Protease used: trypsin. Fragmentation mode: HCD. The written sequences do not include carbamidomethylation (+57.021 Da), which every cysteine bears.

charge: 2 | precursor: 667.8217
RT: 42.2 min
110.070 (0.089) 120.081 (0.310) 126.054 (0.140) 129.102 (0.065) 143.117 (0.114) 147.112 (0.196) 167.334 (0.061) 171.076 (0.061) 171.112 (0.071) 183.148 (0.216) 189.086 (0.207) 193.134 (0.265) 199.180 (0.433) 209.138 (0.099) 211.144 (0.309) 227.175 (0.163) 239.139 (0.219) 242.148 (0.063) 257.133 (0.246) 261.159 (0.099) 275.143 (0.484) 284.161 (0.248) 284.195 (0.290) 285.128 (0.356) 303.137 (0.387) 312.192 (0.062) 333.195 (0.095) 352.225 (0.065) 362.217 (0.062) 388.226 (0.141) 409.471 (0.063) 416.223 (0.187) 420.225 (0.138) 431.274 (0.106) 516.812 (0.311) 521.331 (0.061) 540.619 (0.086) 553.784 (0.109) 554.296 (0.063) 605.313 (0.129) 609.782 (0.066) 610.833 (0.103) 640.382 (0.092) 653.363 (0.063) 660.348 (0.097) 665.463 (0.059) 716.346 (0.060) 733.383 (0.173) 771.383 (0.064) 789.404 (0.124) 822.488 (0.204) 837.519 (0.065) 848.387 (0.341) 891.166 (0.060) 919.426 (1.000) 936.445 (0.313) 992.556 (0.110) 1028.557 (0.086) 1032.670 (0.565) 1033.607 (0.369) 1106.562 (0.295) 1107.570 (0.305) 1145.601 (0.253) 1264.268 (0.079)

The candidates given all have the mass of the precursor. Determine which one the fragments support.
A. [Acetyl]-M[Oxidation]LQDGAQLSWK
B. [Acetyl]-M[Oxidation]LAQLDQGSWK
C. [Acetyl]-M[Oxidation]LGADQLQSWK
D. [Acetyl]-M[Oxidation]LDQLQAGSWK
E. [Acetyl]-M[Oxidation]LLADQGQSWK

Answer: E
Matched b and y ions stand at 5 for A, 6 for B, 5 for C, 5 for D and 9 for E.

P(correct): 99%
Fragment matches: 147.112 = y1, 333.195 = y2, 420.225 = y3, 605.313 = y5, 848.387 = y7, 919.426 = y8, 1145.601 = y10, 303.137 = b2, 416.223 = b3, 129.102 = y1-H2O, 716.346 = y6-NH3, 239.139 = b2-CH4SO, 285.128 = b2-H2O, 352.225 = b3-CH4SO, 275.143 = a2, 388.226 = a3